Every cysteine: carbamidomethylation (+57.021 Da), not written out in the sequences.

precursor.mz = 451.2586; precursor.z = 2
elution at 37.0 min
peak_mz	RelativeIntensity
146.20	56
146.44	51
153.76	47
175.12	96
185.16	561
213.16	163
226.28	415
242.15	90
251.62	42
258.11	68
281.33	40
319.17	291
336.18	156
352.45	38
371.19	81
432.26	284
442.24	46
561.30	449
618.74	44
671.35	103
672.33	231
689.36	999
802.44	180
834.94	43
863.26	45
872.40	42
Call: VLQELGSR
Match confidence: 0.99
Runners-up: nothing close
Modifications: none | Formula: C38H68N12O13 | Theoretical neutral mass: 900.5029 Da | Intensity explained: 81% | Bond coverage: 6 of 7 | Species: Chlamydomonas reinhardtii | Observed mass: 900.503 Da | Order taken from the database: G6-S7
Peak assignments: 175.12: y1+, 185.16: a2+, 213.16: b2+, 242.15: int(LQ), 258.11: int(QE), 319.17: y3+, 336.18: y6-H2O++, 371.19: int(LQE), 432.26: y4+, 561.30: y5+, 671.35: y6-H2O+, 672.33: y6-NH3+, 689.36: y6+, 802.44: y7+

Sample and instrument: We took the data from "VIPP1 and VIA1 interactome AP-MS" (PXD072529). Species in the dataset: Synechocystis sp. PCC 6803 and Chlamydomonas reinhardtii. Sample conditions: extract: co-immunoprecipitation eluate, in-gel trypsin digest. Peptides were produced with trypsin as the protease. Frag. method: HCD.